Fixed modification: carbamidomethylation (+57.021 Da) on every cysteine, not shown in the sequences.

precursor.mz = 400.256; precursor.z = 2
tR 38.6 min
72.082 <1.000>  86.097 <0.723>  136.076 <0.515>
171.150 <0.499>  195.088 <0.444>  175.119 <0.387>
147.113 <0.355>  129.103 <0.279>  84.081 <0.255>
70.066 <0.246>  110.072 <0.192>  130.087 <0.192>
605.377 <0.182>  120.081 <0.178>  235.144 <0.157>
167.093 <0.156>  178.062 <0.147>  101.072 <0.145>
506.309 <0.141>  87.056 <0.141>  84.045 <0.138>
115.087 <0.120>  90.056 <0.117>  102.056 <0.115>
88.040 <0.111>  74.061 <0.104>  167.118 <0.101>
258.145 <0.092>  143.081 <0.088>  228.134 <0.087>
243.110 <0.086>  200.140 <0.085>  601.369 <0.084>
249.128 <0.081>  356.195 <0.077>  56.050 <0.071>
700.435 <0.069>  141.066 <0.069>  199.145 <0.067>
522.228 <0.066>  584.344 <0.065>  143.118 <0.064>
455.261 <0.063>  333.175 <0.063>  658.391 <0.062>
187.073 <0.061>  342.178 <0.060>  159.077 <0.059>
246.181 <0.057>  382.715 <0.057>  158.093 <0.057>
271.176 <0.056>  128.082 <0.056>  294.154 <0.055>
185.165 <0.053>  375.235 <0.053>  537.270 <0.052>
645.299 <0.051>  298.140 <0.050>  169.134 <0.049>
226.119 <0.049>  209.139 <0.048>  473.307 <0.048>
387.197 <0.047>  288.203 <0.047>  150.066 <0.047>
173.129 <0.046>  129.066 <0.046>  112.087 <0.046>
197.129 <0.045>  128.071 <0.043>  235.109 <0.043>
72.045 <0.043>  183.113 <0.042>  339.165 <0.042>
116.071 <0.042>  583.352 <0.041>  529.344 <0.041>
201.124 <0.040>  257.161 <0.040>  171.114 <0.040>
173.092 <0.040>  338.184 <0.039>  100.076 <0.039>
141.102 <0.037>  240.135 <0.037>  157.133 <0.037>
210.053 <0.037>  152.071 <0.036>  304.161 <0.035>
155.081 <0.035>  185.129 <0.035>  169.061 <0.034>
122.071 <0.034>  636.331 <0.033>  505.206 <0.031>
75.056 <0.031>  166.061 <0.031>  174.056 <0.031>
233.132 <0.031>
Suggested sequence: VVQNLVK [0.95]
Mods: none
Chemical formula: C36H66N10O10
Intensity explained: 40%
Bonds covered: 5 of 6
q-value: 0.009
Protein: Ras-related GTP-binding protein C (ragc-1, G5EGB3)
Taxon: Caenorhabditis elegans
Peak identities: {"imm. V": 72.082, "imm. Q-NH3": 84.045, "imm. K-NH3": 84.081, "imm. L/I": 86.097, "imm. N": 87.056, "imm. Q": 101.072, "y1-H2O": 129.103, "y1-NH3": 130.087, "y1": 147.113, "a2": 171.150, "b2": 199.145, "y2": 246.181, "VQN internal": 342.178, "QNL internal": 356.195, "VQNL internal": 455.261, "y4": 473.307, "y5-NH3": 584.344, "y5": 601.369, "y6": 700.435}

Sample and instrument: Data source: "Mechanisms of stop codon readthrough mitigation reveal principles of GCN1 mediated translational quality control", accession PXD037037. Species listed for the study: Caenorhabditis elegans and Homo sapiens. The proteins were cleaved with trypsin. Recorded with HCD fragmentation (instrument: Q Exactive HF).